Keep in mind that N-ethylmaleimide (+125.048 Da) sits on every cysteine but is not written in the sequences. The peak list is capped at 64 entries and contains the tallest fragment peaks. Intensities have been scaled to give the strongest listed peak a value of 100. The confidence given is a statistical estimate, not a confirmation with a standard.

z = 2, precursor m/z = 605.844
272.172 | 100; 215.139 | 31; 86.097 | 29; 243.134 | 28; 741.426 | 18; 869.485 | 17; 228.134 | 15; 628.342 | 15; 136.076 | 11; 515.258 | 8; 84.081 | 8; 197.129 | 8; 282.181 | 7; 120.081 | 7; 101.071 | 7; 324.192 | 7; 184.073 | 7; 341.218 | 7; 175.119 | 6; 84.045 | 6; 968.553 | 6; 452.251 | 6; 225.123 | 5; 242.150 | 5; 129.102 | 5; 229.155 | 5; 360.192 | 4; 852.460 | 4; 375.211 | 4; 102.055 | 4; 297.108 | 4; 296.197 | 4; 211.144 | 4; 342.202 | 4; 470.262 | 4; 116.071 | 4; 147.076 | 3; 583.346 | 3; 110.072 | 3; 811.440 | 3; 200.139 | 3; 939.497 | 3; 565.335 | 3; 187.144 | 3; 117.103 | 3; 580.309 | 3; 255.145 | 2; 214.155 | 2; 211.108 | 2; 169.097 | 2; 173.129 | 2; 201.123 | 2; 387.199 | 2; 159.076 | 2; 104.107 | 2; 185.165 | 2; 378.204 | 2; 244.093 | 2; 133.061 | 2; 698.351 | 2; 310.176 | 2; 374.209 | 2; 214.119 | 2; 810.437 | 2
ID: ELVQLIQDPR, probability 50% / ELVQIIQDPR, probability 50%
Observed mass: 1209.673 Da
Ions assigned, assuming the first: [(175.119, "y1"), (272.172, "y2"), (387.199, "y3"), (515.258, "y4"), (628.342, "y5"), (741.426, "y6"), (869.485, "y7"), (968.553, "y8"), (243.134, "b2"), (342.202, "b3"), (470.262, "b4"), (583.346, "b5"), (255.145, "y2-NH3"), (852.460, "y7-NH3"), (225.123, "b2-H2O"), (324.192, "b3-H2O"), (452.251, "b4-H2O"), (565.335, "b5-H2O"), (102.055, "a1"), (215.139, "a2"), (200.139, "internal-VQ-CO"), (214.155, "internal-QL-CO"), (228.134, "internal-VQ"), (242.150, "internal-QL"), (244.093, "internal-QD"), (341.218, "internal-LVQ"), (84.045, "imm E-H2O"), (86.097, "imm L/I"), (101.071, "imm Q")]

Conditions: The sample comes from Caenorhabditis elegans. Worms lysed in urea, trypsin digested, diGly (K-ε-GG) antibody enrichment of Ub-peptides, C18 StageTip cleanup, label-free LC-MS/MS on Q Exactive Plus. Experimental condition: material: whole worms; genotype: wild type; time: day 5 of adulthood; extract: diGly (K-ε-GG) peptide enrichment; treatment: vector RNAi (control). Proteins were subjected to digestion with trypsin. Frag. method: HCD.